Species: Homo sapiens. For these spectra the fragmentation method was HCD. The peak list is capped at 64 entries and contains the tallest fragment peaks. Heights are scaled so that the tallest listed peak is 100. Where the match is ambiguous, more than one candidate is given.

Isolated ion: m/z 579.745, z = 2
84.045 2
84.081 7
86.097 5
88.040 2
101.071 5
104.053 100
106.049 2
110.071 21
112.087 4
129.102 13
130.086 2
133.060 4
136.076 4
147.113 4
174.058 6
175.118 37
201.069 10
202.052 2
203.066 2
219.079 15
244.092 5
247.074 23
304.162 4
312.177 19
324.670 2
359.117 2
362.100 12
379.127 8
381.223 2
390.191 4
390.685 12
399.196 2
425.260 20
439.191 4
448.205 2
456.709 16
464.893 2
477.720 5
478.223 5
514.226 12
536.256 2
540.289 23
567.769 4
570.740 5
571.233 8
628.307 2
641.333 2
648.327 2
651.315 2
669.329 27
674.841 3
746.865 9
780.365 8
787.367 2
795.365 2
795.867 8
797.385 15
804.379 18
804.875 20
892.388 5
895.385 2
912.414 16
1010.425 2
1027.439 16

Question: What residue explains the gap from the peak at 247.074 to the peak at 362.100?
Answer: Gap 115.026: aspartate (D), residue mass 115.027.

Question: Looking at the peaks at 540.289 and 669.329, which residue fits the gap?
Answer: The residue matching the gap of 129.040 is glutamate (E), residue mass 129.043.

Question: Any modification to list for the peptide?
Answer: No modifications to list.

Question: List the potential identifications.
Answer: MDDQEDLHR (0.99)

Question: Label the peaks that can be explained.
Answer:
84.045: immonium E-H2O
86.097: immonium L/I
88.040: immonium D
101.071: immonium Q
104.053: immonium M
110.071: immonium H
112.087: immonium R-NH3
175.118: y1
219.079: a2
244.092: internal-DQ
247.074: b2
312.177: y2
359.117: internal-DDQ
362.100: b3
390.191: y6-H2O++
390.685: y6-NH3++
399.196: y6++
425.260: y3
456.709: y7++
514.226: y8++
540.289: y4
570.740: precursor-H2O++
571.233: precursor-NH3++
651.315: y5-H2O
669.329: y5
780.365: y6-NH3
797.385: y6
895.385: y7-NH3
912.414: y7
1027.439: y8

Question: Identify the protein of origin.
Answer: General transcription factor IIE subunit 1 (GTF2E1, P29083), residues 258 to 266.

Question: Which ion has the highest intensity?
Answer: The peak at m/z 104.053 comes from immonium M, that is, the immonium ion of methionine.

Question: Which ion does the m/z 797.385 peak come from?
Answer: What appears at m/z 797.385 is y6, namely the last 6 residues (QEDLHR), charge 1+.

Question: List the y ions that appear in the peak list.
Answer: y1, y2, y3, y4, y5, y6, y7 and y8.